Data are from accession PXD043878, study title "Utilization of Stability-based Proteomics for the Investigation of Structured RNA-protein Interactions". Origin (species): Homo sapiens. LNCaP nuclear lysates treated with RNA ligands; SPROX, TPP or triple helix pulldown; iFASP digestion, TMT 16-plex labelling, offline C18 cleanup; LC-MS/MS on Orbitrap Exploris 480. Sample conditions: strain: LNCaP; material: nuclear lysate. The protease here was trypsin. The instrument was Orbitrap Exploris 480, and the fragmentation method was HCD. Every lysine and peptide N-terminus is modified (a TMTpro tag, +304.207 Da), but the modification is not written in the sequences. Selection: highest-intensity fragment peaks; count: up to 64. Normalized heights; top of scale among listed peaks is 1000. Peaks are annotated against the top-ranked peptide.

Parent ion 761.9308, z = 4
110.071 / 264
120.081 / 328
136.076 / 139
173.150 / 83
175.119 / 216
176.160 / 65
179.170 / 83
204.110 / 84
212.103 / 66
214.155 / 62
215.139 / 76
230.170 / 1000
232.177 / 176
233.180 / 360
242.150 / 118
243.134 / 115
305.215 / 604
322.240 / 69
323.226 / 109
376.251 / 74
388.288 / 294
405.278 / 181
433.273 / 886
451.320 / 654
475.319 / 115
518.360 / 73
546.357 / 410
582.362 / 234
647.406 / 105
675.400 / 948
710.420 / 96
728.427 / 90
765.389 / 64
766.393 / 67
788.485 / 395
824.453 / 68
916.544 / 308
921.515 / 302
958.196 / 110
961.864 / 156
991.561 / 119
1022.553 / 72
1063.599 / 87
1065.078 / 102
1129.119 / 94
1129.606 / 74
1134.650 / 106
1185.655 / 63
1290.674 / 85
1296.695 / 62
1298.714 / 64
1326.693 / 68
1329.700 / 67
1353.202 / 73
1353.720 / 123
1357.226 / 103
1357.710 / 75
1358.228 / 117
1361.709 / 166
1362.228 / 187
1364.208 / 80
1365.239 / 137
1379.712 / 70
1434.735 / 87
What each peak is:
ion	m/z
y1 +K	451.320
y2 +M	582.362
y3 +Q	710.420
y4 +N	824.453
y5 +P	921.515
y6 +T	1022.553
y12++	991.561
y14++ +QF	1129.119
y15++ +I	1185.655
b1 +Q	433.273
b2 +I	546.357
b3 +E	675.400
b4 +I	788.485
b5 +Q	916.544
b6 +F	1063.599
b7 +A	1134.650
a1	405.278
a2	518.360
a3	647.406
PN internal	212.103
IQ-CO internal	214.155
IE-CO internal	215.139
IQ internal	242.150
IE internal	243.134
Imm-F	120.081
cleaved tag	305.215
Top candidate: QIEIQFAQGDRKTPNQMK (very strong)
Formula: C115[13C]21H225N31[15N]6O38S | Theoretical neutral mass: 3043.7059 Da | Mass error: -3.9 ppm | From protein: Serine/arginine-rich splicing factor 10 (SRSF10, O75494) | Location: 80-97 | Organism: Homo sapiens